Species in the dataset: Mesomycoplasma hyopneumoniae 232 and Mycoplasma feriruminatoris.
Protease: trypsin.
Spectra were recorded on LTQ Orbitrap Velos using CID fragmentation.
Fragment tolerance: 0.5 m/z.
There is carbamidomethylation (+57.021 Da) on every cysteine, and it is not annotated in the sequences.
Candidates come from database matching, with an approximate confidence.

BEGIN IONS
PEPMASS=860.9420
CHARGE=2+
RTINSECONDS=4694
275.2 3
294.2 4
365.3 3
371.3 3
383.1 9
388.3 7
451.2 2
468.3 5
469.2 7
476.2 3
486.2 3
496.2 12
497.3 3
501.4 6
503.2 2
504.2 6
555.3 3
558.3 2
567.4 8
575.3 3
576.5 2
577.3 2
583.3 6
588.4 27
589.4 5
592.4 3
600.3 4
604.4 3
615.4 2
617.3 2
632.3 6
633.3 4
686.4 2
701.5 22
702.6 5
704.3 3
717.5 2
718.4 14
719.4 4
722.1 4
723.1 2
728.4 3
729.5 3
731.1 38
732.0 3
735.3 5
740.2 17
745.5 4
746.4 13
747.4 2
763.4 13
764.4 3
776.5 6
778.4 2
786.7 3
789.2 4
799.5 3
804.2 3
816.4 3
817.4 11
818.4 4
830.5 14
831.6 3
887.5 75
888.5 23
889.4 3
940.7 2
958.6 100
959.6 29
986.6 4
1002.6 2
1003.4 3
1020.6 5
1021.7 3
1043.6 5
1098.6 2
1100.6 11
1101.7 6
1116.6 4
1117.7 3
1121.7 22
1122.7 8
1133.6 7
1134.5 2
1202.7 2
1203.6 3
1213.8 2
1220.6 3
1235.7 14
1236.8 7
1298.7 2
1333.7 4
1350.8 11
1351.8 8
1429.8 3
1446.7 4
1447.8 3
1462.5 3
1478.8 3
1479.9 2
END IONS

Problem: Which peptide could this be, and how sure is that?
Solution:
1) IEQDNYAGEISLLGAK	very strong

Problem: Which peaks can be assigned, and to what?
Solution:
| m/z | ion |
|---|---|
| 275.2 | y3 |
| 388.3 | y4 |
| 468.3 | b4-H2O |
| 469.2 | b4-NH3 |
| 486.2 | b4 |
| 501.4 | y5 |
| 583.3 | b5-NH3 |
| 588.4 | y6 |
| 589.4 | y6 isotope |
| 600.3 | b5 |
| 701.5 | y7 |
| 702.6 | y7 isotope |
| 731.1 | y14-H2O++ |
| 735.3 | a6 |
| 740.2 | y14++ |
| 746.4 | b6-NH3 |
| 747.4 | b6-NH3 isotope |
| 763.4 | b6 |
| 764.4 | b6 isotope |
| 816.4 | b7-H2O |
| 817.4 | b7-NH3 |
| 818.4 | b7-NH3 isotope |
| 830.5 | y8 |
| 831.6 | y8 isotope |
| 887.5 | y9 |
| 888.5 | y9 isotope |
| 940.7 | y10-H2O |
| 958.6 | y10 |
| 959.6 | y10 isotope |
| 1003.4 | b9-NH3 |
| 1020.6 | b9 |
| 1021.7 | b9 isotope |
| 1116.6 | b10-NH3 |
| 1117.7 | b10-NH3 isotope |
| 1121.7 | y11 |
| 1122.7 | y11 isotope |
| 1133.6 | b10 |
| 1134.5 | b10 isotope |
| 1203.6 | b11-NH3 |
| 1220.6 | b11 |
| 1235.7 | y12 |
| 1236.8 | y12 isotope |
| 1350.8 | y13 |
| 1351.8 | y13 isotope |
| 1429.8 | b13-NH3 |
| 1446.7 | b13 |
| 1447.8 | b13 isotope |
| 1478.8 | y14 |
| 1479.9 | y14 isotope |